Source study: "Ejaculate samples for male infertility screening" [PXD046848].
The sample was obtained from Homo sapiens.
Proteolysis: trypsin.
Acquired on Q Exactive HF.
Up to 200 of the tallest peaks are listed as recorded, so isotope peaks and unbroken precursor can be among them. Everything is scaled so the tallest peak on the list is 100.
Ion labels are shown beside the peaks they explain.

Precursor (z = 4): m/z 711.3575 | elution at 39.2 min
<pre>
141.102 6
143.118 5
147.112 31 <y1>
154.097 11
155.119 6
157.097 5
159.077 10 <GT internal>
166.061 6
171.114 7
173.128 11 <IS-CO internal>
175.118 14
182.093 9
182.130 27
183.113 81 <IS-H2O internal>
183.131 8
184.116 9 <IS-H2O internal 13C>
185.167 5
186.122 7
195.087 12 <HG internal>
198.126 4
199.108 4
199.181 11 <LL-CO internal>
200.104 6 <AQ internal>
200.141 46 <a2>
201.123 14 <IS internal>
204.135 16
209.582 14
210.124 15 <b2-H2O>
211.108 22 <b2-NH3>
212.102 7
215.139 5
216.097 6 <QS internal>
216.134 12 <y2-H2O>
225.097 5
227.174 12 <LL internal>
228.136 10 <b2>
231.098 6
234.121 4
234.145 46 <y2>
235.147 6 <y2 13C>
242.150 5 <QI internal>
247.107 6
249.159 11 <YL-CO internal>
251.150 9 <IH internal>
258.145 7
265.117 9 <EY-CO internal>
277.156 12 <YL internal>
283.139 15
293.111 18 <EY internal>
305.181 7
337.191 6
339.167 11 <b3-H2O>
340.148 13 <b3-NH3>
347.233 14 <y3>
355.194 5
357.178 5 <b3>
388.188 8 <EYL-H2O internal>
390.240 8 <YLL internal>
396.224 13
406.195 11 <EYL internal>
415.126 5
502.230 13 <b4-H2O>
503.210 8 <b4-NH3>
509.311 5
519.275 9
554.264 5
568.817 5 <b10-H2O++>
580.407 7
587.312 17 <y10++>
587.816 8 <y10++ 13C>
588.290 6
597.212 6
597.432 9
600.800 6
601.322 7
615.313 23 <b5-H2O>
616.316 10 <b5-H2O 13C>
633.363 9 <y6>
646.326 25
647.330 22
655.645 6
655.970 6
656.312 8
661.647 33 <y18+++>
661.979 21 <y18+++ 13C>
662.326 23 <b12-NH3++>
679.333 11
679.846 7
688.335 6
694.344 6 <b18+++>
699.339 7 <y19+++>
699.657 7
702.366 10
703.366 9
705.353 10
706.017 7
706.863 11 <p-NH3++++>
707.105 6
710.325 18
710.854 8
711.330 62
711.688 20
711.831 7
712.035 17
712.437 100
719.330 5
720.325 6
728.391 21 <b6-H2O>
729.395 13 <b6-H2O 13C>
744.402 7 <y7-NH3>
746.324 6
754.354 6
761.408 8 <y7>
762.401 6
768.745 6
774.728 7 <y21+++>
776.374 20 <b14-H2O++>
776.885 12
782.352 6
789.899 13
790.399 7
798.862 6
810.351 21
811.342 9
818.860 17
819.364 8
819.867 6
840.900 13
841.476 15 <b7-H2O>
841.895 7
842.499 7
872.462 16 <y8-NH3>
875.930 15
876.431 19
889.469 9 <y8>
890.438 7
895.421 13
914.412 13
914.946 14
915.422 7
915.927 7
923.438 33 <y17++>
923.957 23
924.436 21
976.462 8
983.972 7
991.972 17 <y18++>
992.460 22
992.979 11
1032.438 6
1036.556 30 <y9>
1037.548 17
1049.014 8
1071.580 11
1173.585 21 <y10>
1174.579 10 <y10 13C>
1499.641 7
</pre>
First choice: QVEYLLIHGTADDNVHFQQSAQISK as its M+1 isotope
Certainty: 50%
Could also be: QVEYLLIHGTADDN[+0.9840]VHFQQSAQISK (35%); anything else (15%)
The 1 Da shift has two readings: isotope or deamidation.
Observed mass: 2841.401 Da (M+1 peak)